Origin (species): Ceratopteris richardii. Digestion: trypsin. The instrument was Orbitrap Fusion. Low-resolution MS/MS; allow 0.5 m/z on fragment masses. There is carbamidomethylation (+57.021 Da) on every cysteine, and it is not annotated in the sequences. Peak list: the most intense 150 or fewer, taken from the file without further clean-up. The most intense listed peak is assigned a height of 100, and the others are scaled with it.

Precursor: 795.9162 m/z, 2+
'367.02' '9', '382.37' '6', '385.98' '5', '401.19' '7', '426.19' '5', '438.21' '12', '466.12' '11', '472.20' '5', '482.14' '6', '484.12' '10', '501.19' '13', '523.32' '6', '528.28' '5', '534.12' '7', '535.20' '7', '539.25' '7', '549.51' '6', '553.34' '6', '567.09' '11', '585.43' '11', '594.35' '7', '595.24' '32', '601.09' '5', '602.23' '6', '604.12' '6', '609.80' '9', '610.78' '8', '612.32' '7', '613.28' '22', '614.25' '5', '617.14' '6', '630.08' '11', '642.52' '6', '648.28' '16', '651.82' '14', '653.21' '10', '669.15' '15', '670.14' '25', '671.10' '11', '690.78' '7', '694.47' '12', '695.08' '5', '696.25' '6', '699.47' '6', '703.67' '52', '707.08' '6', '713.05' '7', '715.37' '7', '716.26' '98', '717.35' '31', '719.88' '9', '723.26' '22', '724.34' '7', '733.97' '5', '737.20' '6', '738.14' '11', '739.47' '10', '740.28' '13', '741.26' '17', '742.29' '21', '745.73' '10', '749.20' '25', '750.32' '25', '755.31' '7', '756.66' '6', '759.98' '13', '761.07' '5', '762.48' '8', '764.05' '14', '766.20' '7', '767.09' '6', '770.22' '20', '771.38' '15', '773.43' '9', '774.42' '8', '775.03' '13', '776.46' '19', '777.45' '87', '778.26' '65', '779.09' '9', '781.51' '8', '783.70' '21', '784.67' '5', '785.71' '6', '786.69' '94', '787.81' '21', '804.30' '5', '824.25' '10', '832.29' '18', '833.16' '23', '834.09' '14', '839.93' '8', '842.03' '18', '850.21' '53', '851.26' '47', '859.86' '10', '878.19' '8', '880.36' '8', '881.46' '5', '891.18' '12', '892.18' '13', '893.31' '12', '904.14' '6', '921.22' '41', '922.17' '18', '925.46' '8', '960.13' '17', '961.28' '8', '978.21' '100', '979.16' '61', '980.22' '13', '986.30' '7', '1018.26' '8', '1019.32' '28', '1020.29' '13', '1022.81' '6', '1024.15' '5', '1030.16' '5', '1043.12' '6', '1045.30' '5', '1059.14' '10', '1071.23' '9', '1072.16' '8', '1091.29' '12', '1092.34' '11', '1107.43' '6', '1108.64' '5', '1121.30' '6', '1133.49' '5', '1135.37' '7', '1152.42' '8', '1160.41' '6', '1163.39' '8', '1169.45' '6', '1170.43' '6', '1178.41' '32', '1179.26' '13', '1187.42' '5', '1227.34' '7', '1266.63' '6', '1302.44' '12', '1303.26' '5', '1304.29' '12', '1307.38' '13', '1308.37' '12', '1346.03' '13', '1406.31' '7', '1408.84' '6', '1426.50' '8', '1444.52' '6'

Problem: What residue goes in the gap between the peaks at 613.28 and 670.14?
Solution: Taking the difference yields 56.86, in agreement with glycine (G), residue mass 57.02.

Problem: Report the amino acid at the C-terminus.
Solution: That is lysine (K).

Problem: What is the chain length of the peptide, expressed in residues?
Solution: 16 residues in total.

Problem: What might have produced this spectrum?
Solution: AIVESLGATTDEGTVK
Match probability: 0.99

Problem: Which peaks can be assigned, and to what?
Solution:
648.28	y6
749.20	y7
850.21	y8
921.22	y9
978.21	y10
1091.29	y11
1178.41	y12
1307.38	y13
703.67	y14²⁺
613.28	b6
670.14	b7
741.26	b8
1187.42	b12
1444.52	b15
1160.41	y12-H2O
482.14	b5-H2O
595.24	b6-H2O
723.26	b8-H2O
824.25	b9-H2O
1169.45	b12-H2O
1426.50	b15-H2O
472.20	a5
786.69	p-H2O²⁺
614.25	b6 M+1
671.10	b7 M+1
724.34	b8-H2O M+1
922.17	y9 M+1
979.16	y10 M+1
1179.26	y12 M+1
1308.37	y13 M+1